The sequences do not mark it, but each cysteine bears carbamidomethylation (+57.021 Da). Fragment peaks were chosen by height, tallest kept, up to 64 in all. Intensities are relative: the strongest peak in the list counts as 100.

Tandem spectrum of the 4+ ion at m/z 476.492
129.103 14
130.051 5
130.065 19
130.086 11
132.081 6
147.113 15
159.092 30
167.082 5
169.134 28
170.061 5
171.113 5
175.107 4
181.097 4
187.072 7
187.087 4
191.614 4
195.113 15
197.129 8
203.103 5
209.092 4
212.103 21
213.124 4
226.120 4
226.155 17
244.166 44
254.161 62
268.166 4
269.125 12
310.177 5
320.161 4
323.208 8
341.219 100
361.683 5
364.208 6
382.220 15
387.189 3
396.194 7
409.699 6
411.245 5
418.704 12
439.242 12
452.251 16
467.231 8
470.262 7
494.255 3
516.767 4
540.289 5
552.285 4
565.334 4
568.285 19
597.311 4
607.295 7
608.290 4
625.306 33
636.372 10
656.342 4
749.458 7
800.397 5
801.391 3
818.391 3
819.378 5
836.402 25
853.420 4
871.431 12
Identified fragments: y1-H2O 129.10, y1-NH3 130.09, y1 147.11, imm. W 159.09, int PV-CO 169.13, y3++ 171.11, int GE 187.07, b3++ 191.61, int PP 195.11, int PV 197.13, int PN 212.10, int PQ 226.12, y2-H2O 226.16, y2 244.17, b2 254.16, int PVA 268.17, int GPN 269.13, y5-NH3++ 320.16, y3-H2O 323.21, y3 341.22, b7++ 361.68, b3-H2O 364.21, b3 382.22, b8-H2O++ 409.70, a4 411.25, b8++ 418.70, b4 439.24, y4-H2O 452.25, b9++ 467.23, y4 470.26, b10++ 516.77, a5 540.29, b11++ 552.29, b5 568.29, a6 597.31, b6-H2O 607.30, b6 625.31, y5 656.34, y7 800.40, b8-H2O 818.39, b8-NH3 819.38, b8 836.40, y8-H2O 853.42, y8 871.43
Rank 1: RPQGEGPNPVAGSWEPPK (high, 99%)
Modified residues: none
Backbone bonds with an ion: 15 of 17
From protein: Tumor necrosis factor receptor superfamily member 3 (LTBR, P36941)

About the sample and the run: Species sampled: Homo sapiens. Enzyme used for proteolysis: trypsin. MS/MS fragmentation: HCD.